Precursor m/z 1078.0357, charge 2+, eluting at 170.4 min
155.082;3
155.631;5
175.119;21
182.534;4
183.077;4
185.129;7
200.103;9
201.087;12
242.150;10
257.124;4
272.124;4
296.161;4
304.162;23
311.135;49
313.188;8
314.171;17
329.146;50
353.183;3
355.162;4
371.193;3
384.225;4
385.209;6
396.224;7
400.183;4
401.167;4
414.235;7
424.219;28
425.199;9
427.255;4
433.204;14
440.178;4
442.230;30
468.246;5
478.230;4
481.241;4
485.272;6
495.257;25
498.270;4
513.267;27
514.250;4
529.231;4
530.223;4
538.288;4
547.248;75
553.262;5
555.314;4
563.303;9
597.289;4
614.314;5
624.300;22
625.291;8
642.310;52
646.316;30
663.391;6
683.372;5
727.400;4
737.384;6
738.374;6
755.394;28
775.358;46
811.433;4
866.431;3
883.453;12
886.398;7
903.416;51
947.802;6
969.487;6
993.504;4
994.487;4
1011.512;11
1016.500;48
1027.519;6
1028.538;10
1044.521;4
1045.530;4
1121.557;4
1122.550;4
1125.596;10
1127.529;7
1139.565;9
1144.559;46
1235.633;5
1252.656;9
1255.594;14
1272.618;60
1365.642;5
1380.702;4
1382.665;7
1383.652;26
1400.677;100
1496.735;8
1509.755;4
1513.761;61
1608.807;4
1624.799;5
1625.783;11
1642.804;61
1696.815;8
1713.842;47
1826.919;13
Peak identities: 175.119 is y(1)+, 304.162 is y(2)+, 433.204 is y(3)+, 547.248 is y(4)+, 646.316 is y(5)+, 775.358 is y(6)+, 903.416 is y(7)+, 1016.500 is y(8)+, 1144.559 is y(9)+, 1272.618 is y(10)+, 1400.677 is y(11)+, 1513.761 is y(12)+, 1642.804 is y(13)+, 1713.842 is y(14)+, 1826.919 is y(15)+, 201.087 is b(2)+, 329.146 is b(3)+, 442.230 is b(4)+, 513.267 is b(5)+, 642.310 is b(6)+, 755.394 is b(7)+, 883.453 is b(8)+, 1011.512 is b(9)+, 1139.565 is b(10)+, 1252.656 is b(11)+, 1380.702 is b(12)+, 1509.755 is b(13)+, 530.223 is y(4)-NH3+, 886.398 is y(7)-NH3+, 1127.529 is y(9)-NH3+, 1255.594 is y(10)-NH3+, 1382.665 is y(11)-H2O+, 1383.652 is y(11)-NH3+, 1496.735 is y(12)-NH3+, 1624.799 is y(13)-H2O+, 1625.783 is y(13)-NH3+, 1696.815 is y(14)-NH3+, 969.487 is y(16)-NH3++, 183.077 is b(2)-H2O+, 311.135 is b(3)-H2O+, 424.219 is b(4)-H2O+, 425.199 is b(4)-NH3+, 495.257 is b(5)-H2O+, 624.300 is b(6)-H2O+, 737.384 is b(7)-H2O+, 738.374 is b(7)-NH3+, 866.431 is b(8)-NH3+, 993.504 is b(9)-H2O+, 994.487 is b(9)-NH3+, 1121.557 is b(10)-H2O+, 1122.550 is b(10)-NH3+, 1235.633 is b(11)-NH3+, 414.235 is a(4)+, 485.272 is a(5)+, 614.314 is a(6)+, 727.400 is a(7)+, 185.129 is int LA, 200.103 is int AQ, 242.150 is int QL, 257.124 is int QQ, 296.161 is int LAE-H2O, 313.188 is int AQL, 314.171 is int LAE, 353.183 is int EIQ-H2O, 371.193 is int EIQ, 384.225 is int AQLA, 427.255 is int LAEI, 498.270 is int IQQQ
First choice: EAQLAEIQQQLQEVNEER
Assignment confidence: confident
Mods: none | Chemical formula: C89H147N27O35 | Backbone bonds with an ion: 16 of 17 | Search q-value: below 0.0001 | From protein: Golgi microtubule-associated protein, isoform D (Gmap, A0A4D6K5M0) | Residues: 812-829 | Taxon: Drosophila melanogaster | Observed mass: 2154.057 Da | Order not fixed by the main ion series: E1-A2

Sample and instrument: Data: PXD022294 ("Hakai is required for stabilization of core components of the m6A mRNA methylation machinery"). The sample comes from Drosophila melanogaster. The sample: strain: S2R+; material: cells; genotype: control knockdown (lacZ dsRNA). The digesting enzyme was trypsin. MS2 spectra: HCD, acquired on Q Exactive Plus.